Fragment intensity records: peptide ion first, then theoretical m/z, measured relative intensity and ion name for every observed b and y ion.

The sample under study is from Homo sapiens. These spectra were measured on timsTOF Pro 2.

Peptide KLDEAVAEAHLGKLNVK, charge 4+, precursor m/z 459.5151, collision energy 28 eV
357.213:21 <b3>;360.224:42 <y3>;454.787:58 <y8^2>;464.243:29 <b9^2>;473.308:34 <y4>;
486.256:28 <b4>;490.306:51 <y9^2>;554.827:38 <y10^2>;557.293:50 <b5>;590.346:100 <y11^2>;
601.403:34 <y5>;639.880:35 <y12^2>;656.361:40 <b6>;658.425:71 <y6>;675.399:47 <y13^2>;
771.509:65 <y7>;797.433:30 <y15^2>;856.441:27 <b8>;908.568:57 <y8>;979.605:23 <y9>

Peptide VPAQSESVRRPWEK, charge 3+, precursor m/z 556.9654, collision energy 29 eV
529.299:58 <y8^2>;593.820:38 <y9^2>;637.336:80 <y10^2>;701.365:39 <y11^2>;736.884:96 <y12^2>;
761.892:63 <b13^2>;785.410:100 <y13^2>;954.500:53 <b9>

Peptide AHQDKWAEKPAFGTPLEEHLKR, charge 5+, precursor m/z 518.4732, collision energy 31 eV
209.103:41 <b2>;303.214:55 <y2>;337.162:67 <b3>;416.298:47 <y3>;452.189:24 <b4>;
462.767:66 <y7^2>;511.293:78 <y8^2>;547.773:55 <b9^2>;553.357:76 <y4>;561.817:40 <y9^2>;
580.284:40 <b5>;590.328:47 <y10^2>;631.817:67 <b11^2>;663.862:82 <y11^2>;682.399:33 <y5>;
699.380:55 <y12^2>;705.352:47 <b12^2>;733.862:45 <b13^2>;747.907:55 <y13^2>;766.363:45 <b6>;
784.386:41 <b14^2>;811.442:93 <y6>;837.400:47 <b7>;924.526:69 <y7>;966.443:100 <b8>;
1021.579:31 <y8>;1094.538:45 <b9>;1179.648:41 <y10>;1190.624:30 <y20^2>;1262.628:39 <b11>;
1326.716:26 <y11>

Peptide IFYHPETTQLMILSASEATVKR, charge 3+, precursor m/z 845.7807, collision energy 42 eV
424.223:31 <b3>;503.330:28 <y4>;531.301:77 <y10^2>;559.269:67 <b9^2>;561.282:100 <b4>;
574.367:47 <y5>;587.843:65 <y11^2>;615.811:53 <b10^2>;658.335:32 <b5>;737.874:59 <b12^2>;
790.442:18 <y7>;861.479:39 <y8>;888.425:15 <b7>;948.511:47 <y9>;988.030:85 <y18^2>;
989.473:50 <b8>;1061.595:38 <y10>;1117.531:36 <b9>;1230.615:48 <b10>;1418.804:43 <y13>;
1546.862:23 <y14>

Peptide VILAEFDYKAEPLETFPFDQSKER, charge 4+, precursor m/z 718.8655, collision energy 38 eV
213.160:46 <b2>;304.162:50 <y2>;326.244:51 <b3>;503.751:62 <y8^2>;519.289:24 <y4>;
577.285:49 <y9^2>;627.809:44 <y10^2>;647.347:45 <y5>;745.401:10 <b13^2>;762.374:74 <y6>;
788.419:46 <b7>;797.399:29 <y13^2>;861.920:47 <y14^2>;897.439:71 <y15^2>;909.442:61 <y7>;
951.482:28 <b8>;961.486:19 <y16^2>;1006.495:100 <y8>;1043.018:28 <y17^2>;1113.554:18 <b19^2>;
1150.614:29 <b10>;1153.564:23 <y9>;1174.066:33 <y19^2>;1238.587:35 <y20^2>;1254.611:54 <y10>;
1274.106:19 <y21^2>;1383.654:18 <y11>;1496.738:30 <y12>

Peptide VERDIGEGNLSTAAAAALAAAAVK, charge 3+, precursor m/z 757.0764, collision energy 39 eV
459.293:6 <y5>;485.733:64 <b9^2>;500.246:44 <b4>;530.330:55 <y6>;542.275:58 <b10^2>;
613.330:11 <b5>;643.414:48 <y7>;670.352:34 <b6>;671.833:45 <b13^2>;707.352:49 <b14^2>;
714.451:100 <y8>;742.871:46 <b15^2>;785.488:54 <y9>;799.394:5 <b7>;856.416:12 <b8>;
856.525:92 <y10>;870.450:59 <b18^2>;905.968:43 <b19^2>;927.562:48 <y11>;970.459:79 <b9>;
998.599:26 <y12>;1021.055:46 <y22^2>;1083.543:27 <b10>;1085.577:29 <y23^2>;1099.647:57 <y13>;
1170.575:25 <b11>;1186.679:36 <y14>;1271.623:42 <b12>;1342.660:21 <b13>

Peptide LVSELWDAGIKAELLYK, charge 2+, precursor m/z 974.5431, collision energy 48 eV
310.176:55 <y2>;423.260:43 <y3>;429.234:38 <b4>;536.344:36 <y4>;542.318:40 <b5>;
728.398:26 <b6>;736.424:25 <y6>;843.425:100 <b7>;864.519:36 <y7>;914.462:37 <b8>;
977.603:19 <y8>;1034.625:13 <y9>;1084.567:31 <b10>;1105.662:27 <y10>;1212.662:35 <b11>;
1220.688:74 <y11>;1283.699:7 <b12>;1412.742:54 <b13>

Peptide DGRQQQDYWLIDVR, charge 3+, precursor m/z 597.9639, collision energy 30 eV
274.187:45 <y2>;308.195:50 <y5^2>;357.170:48 <b6^2>;389.214:51 <y3>;414.683:61 <b7^2>;
496.215:61 <b8^2>;502.298:78 <y4>;585.274:32 <b5>;589.255:100 <b9^2>;615.382:58 <y5>;
645.797:15 <b10^2>;713.333:32 <b6>;801.462:69 <y6>;828.359:91 <b7>;964.525:30 <y7>;
991.423:33 <b8>;1079.552:6 <y8>;1177.502:17 <b9>

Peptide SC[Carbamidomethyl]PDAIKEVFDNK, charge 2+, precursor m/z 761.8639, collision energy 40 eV
248.070:75 <b2>;261.156:60 <y2>;376.183:73 <y3>;523.251:52 <y4>;531.187:100 <b5>;
622.320:94 <y5>;644.271:31 <b6>;751.362:46 <y6>;879.457:41 <y7>;901.408:30 <b8>;
992.541:49 <y8>;1000.477:88 <b9>;1063.578:41 <y9>;1178.605:67 <y10>;1262.572:35 <b11>;
1275.658:77 <y11>

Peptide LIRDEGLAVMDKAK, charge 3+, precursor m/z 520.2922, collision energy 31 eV
218.150:27 <y2>;346.194:51 <y6^2>;346.245:36 <y3>;461.272:35 <y4>;498.303:20 <b4>;
592.312:100 <y5>;627.346:22 <b5>;684.367:84 <b6>;691.381:67 <y6>;706.882:29 <b13^2>;
723.393:33 <y13^2>;762.418:21 <y7>;797.452:62 <b7>;868.489:62 <b8>;967.557:14 <b9>

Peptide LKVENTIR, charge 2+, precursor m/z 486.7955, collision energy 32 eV
242.186:30 <b2>;389.251:42 <y3>;503.294:40 <y4>;632.336:46 <y5>;685.388:20 <b6>;
731.405:100 <y6>;859.500:87 <y7>